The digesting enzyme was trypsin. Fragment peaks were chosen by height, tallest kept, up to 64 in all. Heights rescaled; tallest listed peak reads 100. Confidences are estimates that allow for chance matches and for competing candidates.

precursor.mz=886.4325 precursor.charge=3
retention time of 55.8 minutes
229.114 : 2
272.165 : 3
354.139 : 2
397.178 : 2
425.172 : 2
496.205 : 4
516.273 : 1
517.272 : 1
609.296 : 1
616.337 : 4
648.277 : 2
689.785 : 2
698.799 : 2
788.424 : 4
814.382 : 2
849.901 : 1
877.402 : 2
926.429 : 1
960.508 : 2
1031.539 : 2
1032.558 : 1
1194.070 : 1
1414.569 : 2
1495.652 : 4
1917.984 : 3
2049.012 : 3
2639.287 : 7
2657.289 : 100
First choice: [Gln->pyro-Glu]-QANGAALMHYGDTTVLATATASKEPR 90%
PTMs: cyclisation to pyroglutamate on the N-terminus | Calculated monoisotopic mass: 2656.2915 Da
Identified fragments:
272.17	y2
616.34	y5
788.42	y7
960.51	y9
1031.54	y10
516.27	y10 2+
1917.98	y18
2049.01	y19
354.14	b4
425.17	b5
496.21	b6
609.30	b7
877.40	b9
648.28	b13-H2O 2+
698.80	b14-H2O 2+
1495.65	b15-H2O
926.43	b19-H2O 2+
397.18	a5
2657.29	precursor